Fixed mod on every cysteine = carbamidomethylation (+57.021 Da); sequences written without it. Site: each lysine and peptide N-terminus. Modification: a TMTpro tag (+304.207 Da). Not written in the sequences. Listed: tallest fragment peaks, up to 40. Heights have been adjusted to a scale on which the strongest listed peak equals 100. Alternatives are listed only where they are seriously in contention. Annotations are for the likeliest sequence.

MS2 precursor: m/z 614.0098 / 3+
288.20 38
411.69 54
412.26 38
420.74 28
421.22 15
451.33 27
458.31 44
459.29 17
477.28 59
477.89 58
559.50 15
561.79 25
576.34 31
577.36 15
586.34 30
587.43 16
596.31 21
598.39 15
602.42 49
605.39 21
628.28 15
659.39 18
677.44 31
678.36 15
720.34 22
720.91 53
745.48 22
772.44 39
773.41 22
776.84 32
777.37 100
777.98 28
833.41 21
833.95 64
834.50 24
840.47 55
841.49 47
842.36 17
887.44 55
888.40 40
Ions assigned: 288.20 = y2, 458.31 = y4, 586.34 = y5, 772.44 = y7, 887.44 = y8, 576.34 = b3, 677.44 = b4, 840.47 = b5, 420.74 = b5++, 628.28 = b9++, 720.34 = b11++, 777.37 = b12++, 833.95 = b13++, 659.39 = b4-H2O, 459.29 = y4 isotope, 577.36 = b3 isotope, 678.36 = b4 isotope, 773.41 = y7 isotope, 888.40 = y8 isotope
Ranked matches: {"SAITYLDGEQGILR": "high, 99%"}
PTMs: only the fixed ones | Calculated mass: 1839.0063 Da | Explained intensity: 51% | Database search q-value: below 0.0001 | Precursor neutral mass: 1839.008 Da | Order taken from the database: S1-I3, G8-E9

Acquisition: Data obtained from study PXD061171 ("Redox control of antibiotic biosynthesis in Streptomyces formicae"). The material is from Streptomyces formicae. Protein cleavage by trypsin. Measured on Orbitrap Eclipse (CID). MS2 resolution: low (0.5 m/z tolerance).